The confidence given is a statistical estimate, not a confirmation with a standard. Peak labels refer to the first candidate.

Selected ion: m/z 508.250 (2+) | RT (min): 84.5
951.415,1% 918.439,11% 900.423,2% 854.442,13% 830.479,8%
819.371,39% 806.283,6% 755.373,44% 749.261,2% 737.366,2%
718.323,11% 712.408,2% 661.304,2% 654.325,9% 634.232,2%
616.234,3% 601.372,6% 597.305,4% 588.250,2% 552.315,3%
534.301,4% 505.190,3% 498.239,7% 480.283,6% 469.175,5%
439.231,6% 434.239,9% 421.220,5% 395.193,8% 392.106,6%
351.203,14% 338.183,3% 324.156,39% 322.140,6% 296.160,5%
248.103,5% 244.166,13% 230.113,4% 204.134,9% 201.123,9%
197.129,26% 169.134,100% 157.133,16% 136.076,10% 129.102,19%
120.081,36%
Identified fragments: y2 = 204.134, y3 = 351.203, y4 = 498.239, y5 = 661.304, y6 = 718.323, y7 = 819.371, y8 = 918.439, b2 = 197.129, y1-H2O = 129.102, y4-CH4SO = 434.239, y5-CH4SO = 597.305, y6-CH4SO = 654.325, y7-CH4SO = 755.373, y8-CH4SO = 854.442, y8-H2O = 900.423, a2 = 169.134, int. VT = 201.123, int. TGY = 322.140, int. TGYM[Oxidation] = 469.175, immonium F = 120.081, immonium Y = 136.076
Peptide: PVTGYM[Oxidation]FGK
Conf.: near certain, 99%
Share of listed intensity explained: 71%
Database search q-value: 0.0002
Source protein: Poly [ADP-ribose] polymerase 1 (PARP1, P09874)
Protein's organism: Homo sapiens
Observed mass: 1014.485 Da

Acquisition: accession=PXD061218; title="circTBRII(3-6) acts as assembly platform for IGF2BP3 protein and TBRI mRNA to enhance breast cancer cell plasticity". Material from Homo sapiens was analysed. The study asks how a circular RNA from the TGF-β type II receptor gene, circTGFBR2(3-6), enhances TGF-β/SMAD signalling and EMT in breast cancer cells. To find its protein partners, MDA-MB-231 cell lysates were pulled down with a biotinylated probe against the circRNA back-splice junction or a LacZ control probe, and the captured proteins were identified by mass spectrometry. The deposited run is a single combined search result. Experimental condition: strain: MDA-MB-231; material: cell lysate; extract: RNA pull-down with biotinylated antisense probe, on-bead tryptic digest. The peptides come from proteins digested with trypsin. Measured on Orbitrap Exploris 480 (HCD).